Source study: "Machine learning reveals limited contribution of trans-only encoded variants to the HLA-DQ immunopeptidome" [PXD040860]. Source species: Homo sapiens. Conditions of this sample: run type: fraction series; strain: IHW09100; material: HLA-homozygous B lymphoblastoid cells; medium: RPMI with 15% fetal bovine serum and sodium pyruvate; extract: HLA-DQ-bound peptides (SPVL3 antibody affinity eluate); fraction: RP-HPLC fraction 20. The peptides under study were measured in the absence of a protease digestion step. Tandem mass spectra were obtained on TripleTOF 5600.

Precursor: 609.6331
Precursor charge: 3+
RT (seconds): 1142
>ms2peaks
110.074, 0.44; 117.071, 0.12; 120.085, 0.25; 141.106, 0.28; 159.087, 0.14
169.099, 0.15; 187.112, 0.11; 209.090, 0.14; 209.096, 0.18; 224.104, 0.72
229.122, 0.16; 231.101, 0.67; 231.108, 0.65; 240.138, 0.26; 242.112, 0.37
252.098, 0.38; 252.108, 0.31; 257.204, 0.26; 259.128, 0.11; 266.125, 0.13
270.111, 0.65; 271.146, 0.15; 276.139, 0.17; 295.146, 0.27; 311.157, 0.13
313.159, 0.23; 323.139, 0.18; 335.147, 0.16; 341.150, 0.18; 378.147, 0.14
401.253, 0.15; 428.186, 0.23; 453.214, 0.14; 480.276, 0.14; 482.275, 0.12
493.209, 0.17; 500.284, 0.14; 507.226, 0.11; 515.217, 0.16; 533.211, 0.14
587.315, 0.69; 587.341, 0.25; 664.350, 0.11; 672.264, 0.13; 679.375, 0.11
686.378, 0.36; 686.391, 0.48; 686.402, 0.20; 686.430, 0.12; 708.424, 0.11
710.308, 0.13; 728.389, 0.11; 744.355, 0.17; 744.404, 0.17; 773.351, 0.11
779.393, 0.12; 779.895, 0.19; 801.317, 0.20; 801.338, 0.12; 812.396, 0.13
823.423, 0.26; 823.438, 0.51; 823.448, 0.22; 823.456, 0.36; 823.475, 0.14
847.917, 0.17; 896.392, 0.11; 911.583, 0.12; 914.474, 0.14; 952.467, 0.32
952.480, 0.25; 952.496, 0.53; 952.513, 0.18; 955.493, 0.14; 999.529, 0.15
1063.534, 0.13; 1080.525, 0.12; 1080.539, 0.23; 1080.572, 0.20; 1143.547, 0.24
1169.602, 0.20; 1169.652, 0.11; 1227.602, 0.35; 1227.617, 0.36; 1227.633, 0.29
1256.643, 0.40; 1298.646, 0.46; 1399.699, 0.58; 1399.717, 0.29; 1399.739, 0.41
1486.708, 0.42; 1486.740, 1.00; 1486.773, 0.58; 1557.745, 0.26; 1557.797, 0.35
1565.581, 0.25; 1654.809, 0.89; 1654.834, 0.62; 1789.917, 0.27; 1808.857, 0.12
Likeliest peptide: DGPASTAFQEHVSRIPD
Estimated confidence: 99%
Chemical formula: C78H119N23O28
Precursor error: +9.8 ppm
Bonds covered: 13 of 16
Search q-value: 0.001
From protein: Lanosterol synthase (LSS, P48449)
Location: 351-367
Taxon: Homo sapiens
Precursor neutral mass: 1825.877 Da
What each peak is: 231.101 -> y2 +PD, 500.284 -> y4 +RI, 587.315 -> y5 +S, 686.378 -> y6 +V, 823.438 -> y7 +H, 952.480 -> y8 +E, 1080.539 -> y9 +Q, 1227.617 -> y10 +F, 1298.646 -> y11 +A, 1399.699 -> y12 +T, 1486.740 -> y13 +S, 1557.745 -> y14 +A, 779.393 -> y14^2, 1654.809 -> y15 +P, 270.111 -> b3 +DGP, 341.150 -> b4 +A, 428.186 -> b5 +S, 482.275 -> y4-H2O, 1063.534 -> y9-NH3, 847.917 -> y16-NH3^2, 252.098 -> b3-H2O, 323.139 -> b4-H2O, 242.112 -> a3, 453.214 -> int(EHVS), 480.276 -> int(HVSR), 110.074 -> imm. H, 779.895 -> y14^2+i